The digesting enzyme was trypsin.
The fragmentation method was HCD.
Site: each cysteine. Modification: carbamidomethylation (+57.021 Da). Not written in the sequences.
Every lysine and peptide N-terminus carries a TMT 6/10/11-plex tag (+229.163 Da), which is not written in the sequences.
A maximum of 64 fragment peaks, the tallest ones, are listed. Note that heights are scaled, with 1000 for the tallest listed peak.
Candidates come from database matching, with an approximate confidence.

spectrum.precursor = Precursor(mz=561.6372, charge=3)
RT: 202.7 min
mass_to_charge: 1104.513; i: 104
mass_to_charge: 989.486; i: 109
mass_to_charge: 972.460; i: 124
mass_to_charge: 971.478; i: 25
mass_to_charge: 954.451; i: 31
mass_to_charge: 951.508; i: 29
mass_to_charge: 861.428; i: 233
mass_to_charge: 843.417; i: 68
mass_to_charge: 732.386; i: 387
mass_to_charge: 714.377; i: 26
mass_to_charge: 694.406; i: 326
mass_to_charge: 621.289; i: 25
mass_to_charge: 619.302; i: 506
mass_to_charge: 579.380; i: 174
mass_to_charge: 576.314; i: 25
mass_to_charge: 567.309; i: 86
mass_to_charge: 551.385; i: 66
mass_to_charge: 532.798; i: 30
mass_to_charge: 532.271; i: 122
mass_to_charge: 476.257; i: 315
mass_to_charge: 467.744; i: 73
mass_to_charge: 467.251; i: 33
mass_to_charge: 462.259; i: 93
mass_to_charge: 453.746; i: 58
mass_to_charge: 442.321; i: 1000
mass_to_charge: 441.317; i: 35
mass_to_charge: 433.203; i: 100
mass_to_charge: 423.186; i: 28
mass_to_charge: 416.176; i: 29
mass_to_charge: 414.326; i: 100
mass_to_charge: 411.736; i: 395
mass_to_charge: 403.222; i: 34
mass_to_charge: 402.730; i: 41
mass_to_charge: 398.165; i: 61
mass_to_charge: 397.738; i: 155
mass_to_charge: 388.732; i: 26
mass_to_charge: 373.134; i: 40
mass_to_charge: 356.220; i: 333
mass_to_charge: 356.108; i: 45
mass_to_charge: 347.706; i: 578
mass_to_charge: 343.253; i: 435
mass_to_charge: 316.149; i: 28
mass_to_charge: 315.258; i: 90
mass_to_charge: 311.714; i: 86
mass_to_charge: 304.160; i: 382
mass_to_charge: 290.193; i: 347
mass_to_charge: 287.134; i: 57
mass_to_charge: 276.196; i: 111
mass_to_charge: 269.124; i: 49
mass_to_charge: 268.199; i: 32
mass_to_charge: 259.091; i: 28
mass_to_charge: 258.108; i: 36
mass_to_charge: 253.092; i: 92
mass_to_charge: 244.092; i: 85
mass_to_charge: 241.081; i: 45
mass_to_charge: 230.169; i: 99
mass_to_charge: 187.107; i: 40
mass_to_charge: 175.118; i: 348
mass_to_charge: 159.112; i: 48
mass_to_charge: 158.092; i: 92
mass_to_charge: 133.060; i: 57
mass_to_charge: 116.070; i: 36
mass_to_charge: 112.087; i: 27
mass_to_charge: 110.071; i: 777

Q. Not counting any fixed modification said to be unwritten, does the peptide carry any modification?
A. No, nothing to report.

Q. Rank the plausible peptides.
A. LVHDQELSVEER (99%)

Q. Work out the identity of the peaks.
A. b2 (442.32), imm H (110.07), b4 2+ (347.71), y5 (619.30), b1 (343.25), b5 2+ (411.74), y6 (732.39), y2 (304.16), y1 (175.12), b3 2+ (290.19), b4 (694.41), b6 2+ (476.26), y7 (861.43), b3 (579.38), y8-NH3 (972.46), y4 (532.27), y8 (989.49), y9 (1104.51), y3 (433.20), a2 (414.33), tag ion (230.17), internal HD (253.09), y1-NH3 (158.09), a1 (315.26), b8-H2O 2+ (567.31), internal DQ (244.09), b6-NH3 2+ (467.74), y7-H2O (843.42), a3 (551.39), y2-NH3 (287.13), internal SV-CO (159.11), internal EE-H2O (241.08), b5-H2O 2+ (402.73), internal SV (187.11), internal DQE (373.13), internal QE (258.11), b5-NH3 2+ (403.22), b6-H2O 2+ (467.25), b7 2+ (532.80), b6 (951.51), y3-NH3 (416.18), internal EE (259.09), internal SVE (316.15), imm R-NH3 (112.09), y6-H2O (714.38), y8-H2O (971.48), y10 2+ (621.29), b8 2+ (576.31)

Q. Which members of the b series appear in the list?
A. b1, b2, b3, b4, b5, b6, b7 and b8.

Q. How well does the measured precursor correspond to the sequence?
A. Since the calculated m/z is 561.6352, the error works out to +3.5 ppm.